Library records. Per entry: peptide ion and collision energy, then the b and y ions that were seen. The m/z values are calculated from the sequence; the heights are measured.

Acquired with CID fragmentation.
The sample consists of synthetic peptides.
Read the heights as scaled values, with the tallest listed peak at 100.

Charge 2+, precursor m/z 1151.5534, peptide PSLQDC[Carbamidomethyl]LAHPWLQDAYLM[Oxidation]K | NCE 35
{407.232, 5} "y3"|{426.235, 5} "b4"|{541.262, 17} "b5"|{570.296, 4} "y4"|{592.294, 2} "y9^2"|
{641.333, 18} "y5"|{653.306, 1} "b11^2"|{701.292, 2} "b6"|{709.350, 1} "y11^2"|{744.869, 1} "y12^2"|
{756.360, 6} "y6"|{801.411, 2} "y13^2"|{814.376, 5} "b7"|{831.391, 1} "b14^2"|{881.426, 5} "y14^2"|
{884.418, 6} "y7"|{885.413, 13} "b8"|{938.940, 2} "y15^2"|{948.441, 8} "b16^2"|{997.502, 7} "y8"|
{1002.969, 2} "y16^2"|{1004.983, 11} "b17^2"|{1022.472, 100} "b9"|{1103.027, 1} "y18^2"|{1183.582, 4} "y9"|
{1280.634, 81} "y10"|{1305.604, 9} "b11"|{1417.693, 19} "y11"|{1418.688, 32} "b12"|{1488.730, 9} "y12"|
{1546.747, 9} "b13"|{1601.814, 4} "y13"|{1661.774, 33} "b14"|{1732.811, 6} "b15"|{1761.845, 7} "y14"|
{1876.872, 2} "y15"|{1895.875, 6} "b16"

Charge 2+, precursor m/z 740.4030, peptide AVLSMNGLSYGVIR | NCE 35
{284.197, 14} "b3"|{288.203, 13} "y2"|{371.229, 13} "b4"|{387.271, 8} "y3"|{404.240, 1} "y7^2"|
{444.293, 73} "y4"|{489.772, 3} "y9^2"|{502.269, 10} "b5"|{555.292, 6} "y10^2"|{598.808, 19} "y11^2"|
{607.356, 91} "y5"|{616.312, 16} "b6"|{655.350, 100} "y12^2"|{673.334, 10} "b7"|{694.388, 94} "y6"|
{786.418, 21} "b8"|{807.472, 19} "y7"|{864.494, 70} "y8"|{873.450, 44} "b9"|{978.537, 82} "y9"|
{1036.513, 27} "b10"|{1093.535, 6} "b11"|{1109.577, 25} "y10"|{1192.603, 13} "b12"|{1196.609, 43} "y11"|
{1305.687, 15} "b13"|{1309.693, 10} "y12"

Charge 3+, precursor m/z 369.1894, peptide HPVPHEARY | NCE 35
{169.595, 1} "y2^2"|{182.081, 3} "y1"|{235.119, 8} "b2"|{269.635, 1} "y4^2"|{284.653, 25} "b5^2"|
{334.187, 10} "b3"|{338.164, 3} "y5^2"|{338.182, 3} "y2"|{349.174, 17} "b6^2"|{386.690, 93} "y6^2"|
{409.219, 20} "y3"|{431.240, 12} "b4"|{436.225, 6} "y7^2"|{462.744, 2} "b8^2"|{484.751, 100} "y8^2"|
{538.262, 34} "y4"|{568.299, 1} "b5"|{675.321, 2} "y5"|{772.374, 36} "y6"

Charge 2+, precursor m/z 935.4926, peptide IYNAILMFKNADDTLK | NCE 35
{277.155, 3} "b2"|{361.245, 16} "y3"|{391.198, 9} "b3"|{462.235, 21} "b4"|{476.271, 19} "y4"|
{526.275, 4} "y9^2"|{575.319, 19} "b5"|{591.298, 11} "y5"|{604.828, 3} "b10^2"|{640.347, 4} "b11^2"|
{648.337, 8} "y11^2"|{662.336, 18} "y6"|{688.403, 13} "b6"|{704.879, 11} "y12^2"|{740.397, 11} "y13^2"|
{776.378, 48} "y7"|{797.419, 37} "y14^2"|{805.898, 15} "b14^2"|{819.443, 16} "b7"|{862.440, 6} "b15^2"|
{878.951, 31} "y15^2"|{904.473, 44} "y8"|{966.512, 16} "b8"|{1051.542, 66} "y9"|{1094.607, 8} "b9"|
{1182.582, 96} "y10"|{1208.650, 13} "b10"|{1279.687, 7} "b11"|{1295.666, 100} "y11"|{1394.714, 43} "b12"|
{1408.750, 26} "y12"|{1479.788, 3} "y13"|{1509.741, 42} "b13"|{1593.830, 11} "y14"|{1610.788, 7} "b14"|
{1723.872, 3} "b15"

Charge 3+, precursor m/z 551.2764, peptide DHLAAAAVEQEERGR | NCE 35
{175.119, 1} "y1"|{194.624, 2} "y3^2"|{219.111, 1} "b4^2"|{232.140, 1} "y2"|{253.093, 28} "b2"|
{259.146, 2} "y4^2"|{325.666, 1} "b7^2"|{366.177, 19} "b3"|{375.201, 1} "b8^2"|{387.696, 6} "y6^2"|
{437.214, 5} "b4"|{452.218, 1} "y7^2"|{501.752, 2} "y8^2"|{503.751, 1} "b10^2"|{508.251, 4} "b5"|
{517.284, 1} "y4"|{537.270, 3} "y9^2"|{568.273, 1} "b11^2"|{572.789, 18} "y10^2"|{579.289, 1} "b6"|
{608.307, 25} "y11^2"|{643.826, 100} "y12^2"|{646.327, 1} "y5"|{650.326, 1} "b7"|{700.368, 81} "y13^2"|
{710.844, 1} "b13^2"|{739.355, 1} "b14^2"|{749.394, 1} "b8"|{768.898, 1} "y14^2"|{774.385, 1} "y6"|
{878.437, 1} "b9"|{903.428, 1} "y7"|{1002.496, 1} "y8"|{1006.495, 1} "b10"|{1073.533, 1} "y9"|
{1135.538, 1} "b11"|{1264.580, 1} "b12"

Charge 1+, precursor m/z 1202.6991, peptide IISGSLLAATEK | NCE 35
{371.229, 1} "b4"|{377.203, 6} "y3"|{448.240, 27} "y4"|{458.261, 16} "b5"|{519.277, 63} "y5"|
{571.345, 27} "b6"|{632.361, 45} "y6"|{684.429, 19} "b7"|{745.445, 20} "y7"|{755.466, 34} "b8"|
{826.503, 36} "b9"|{832.477, 15} "y8"|{889.499, 31} "y9"|{927.551, 16} "b10"|{976.531, 100} "y10"|
{1056.594, 20} "b11"|{1089.615, 11} "y11"

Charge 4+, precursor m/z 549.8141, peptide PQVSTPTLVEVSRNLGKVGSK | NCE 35
{192.455, 1} "y6^3"|{226.119, 13} "b2"|{230.150, 1} "y7^3"|{234.145, 1} "y2"|{268.164, 1} "y8^3"|
{288.179, 1} "y6^2"|{291.166, 3} "y3"|{320.198, 1} "y9^3"|{325.187, 10} "b3"|{344.721, 2} "y7^2"|
{349.209, 1} "y10^3"|{382.231, 2} "y11^3"|{390.235, 5} "y4"|{412.219, 2} "b4"|{425.246, 9} "y12^3"|
{458.268, 50} "y13^3"|{479.793, 8} "y9^2"|{495.963, 26} "y14^3"|{513.267, 18} "b5"|{518.330, 9} "y5"|
{523.309, 23} "y10^2"|{529.646, 12} "y15^3"|{561.997, 22} "y16^3"|{572.844, 37} "y11^2"|{575.351, 13} "y6"|
{595.679, 12} "y17^3"|{610.320, 4} "b6"|{624.690, 17} "y18^3"|{637.365, 100} "y12^2"|{655.037, 3} "b19^3"|
{657.713, 22} "y19^3"|{686.899, 68} "y13^2"|{688.435, 10} "y7"|{700.399, 5} "y20^3"|{711.367, 15} "b7"|
{743.441, 40} "y14^2"|{754.907, 12} "b14^2"|{793.965, 7} "y15^2"|{802.478, 3} "y8"|{811.449, 1} "b15^2"|
{824.451, 18} "b8"|{842.491, 22} "y16^2"|{893.015, 4} "y17^2"|{904.007, 1} "b17^2"|{923.520, 2} "b9"|
{936.531, 5} "y18^2"|{953.541, 1} "b18^2"|{958.579, 1} "y9"|{1045.611, 1} "y10"|{1052.562, 2} "b10"

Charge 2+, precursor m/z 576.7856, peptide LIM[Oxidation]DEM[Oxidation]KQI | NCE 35
{227.175, 9} "b2"|{260.160, 3} "y2"|{374.211, 8} "b3"|{388.255, 4} "y3"|{390.184, 1} "y6^2"|
{447.209, 6} "b7^2"|{463.702, 12} "y7^2"|{489.238, 7} "b4"|{511.238, 100} "b8^2"|{520.244, 12} "y8^2"|
{535.291, 6} "y4"|{618.280, 4} "b5"|{664.333, 3} "y5"|{765.316, 8} "b6"|{779.360, 12} "y6"|
{893.411, 26} "b7"|{926.396, 25} "y7"|{1021.469, 10} "b8"|{1039.480, 2} "y8"

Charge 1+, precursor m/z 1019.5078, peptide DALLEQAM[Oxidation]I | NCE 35
{300.155, 2} "b3"|{350.174, 3} "y3"|{413.239, 5} "b4"|{478.233, 17} "y4"|{542.282, 10} "b5"|
{607.276, 15} "y5"|{670.341, 21} "b6"|{720.360, 21} "y6"|{741.378, 87} "b7"|{833.444, 17} "y7"|
{888.413, 100} "b8"|{904.481, 1} "y8"